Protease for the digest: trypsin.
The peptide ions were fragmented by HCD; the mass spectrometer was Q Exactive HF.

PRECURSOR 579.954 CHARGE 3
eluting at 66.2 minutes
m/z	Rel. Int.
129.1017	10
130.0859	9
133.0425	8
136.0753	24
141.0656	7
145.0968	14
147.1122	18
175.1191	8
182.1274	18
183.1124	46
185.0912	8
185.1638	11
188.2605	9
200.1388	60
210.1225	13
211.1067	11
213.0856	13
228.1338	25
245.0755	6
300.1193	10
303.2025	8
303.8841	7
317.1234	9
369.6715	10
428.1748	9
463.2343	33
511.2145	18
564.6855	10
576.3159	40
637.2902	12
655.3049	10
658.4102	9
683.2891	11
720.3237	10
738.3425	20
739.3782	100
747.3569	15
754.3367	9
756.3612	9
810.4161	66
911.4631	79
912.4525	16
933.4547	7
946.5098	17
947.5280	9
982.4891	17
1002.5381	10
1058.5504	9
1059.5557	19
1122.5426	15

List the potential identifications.
QVPDSAGTATAYLC[Carbamidomethyl]GVK 99%

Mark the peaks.
y1 = 147.1122, y3 = 303.2025, y4 = 463.2343, y5 = 576.3159, y6 = 739.3782, y7 = 810.4161, y8 = 911.4631, b2 = 228.1338, b7 = 655.3049, y1-H2O = 129.1017, y1-NH3 = 130.0859, y15-NH3++ = 747.3569, b2-H2O = 210.1225, b2-NH3 = 211.1067, b7-H2O = 637.2902, b8-H2O = 738.3425, a2 = 200.1388, int. PD-CO = 185.0912, int. PD = 213.0856, int. PDS = 300.1193, int. PDSAG = 428.1748, immonium C(cam) = 133.0425, immonium Y = 136.0753

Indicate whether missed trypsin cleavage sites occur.
Zero missed sites.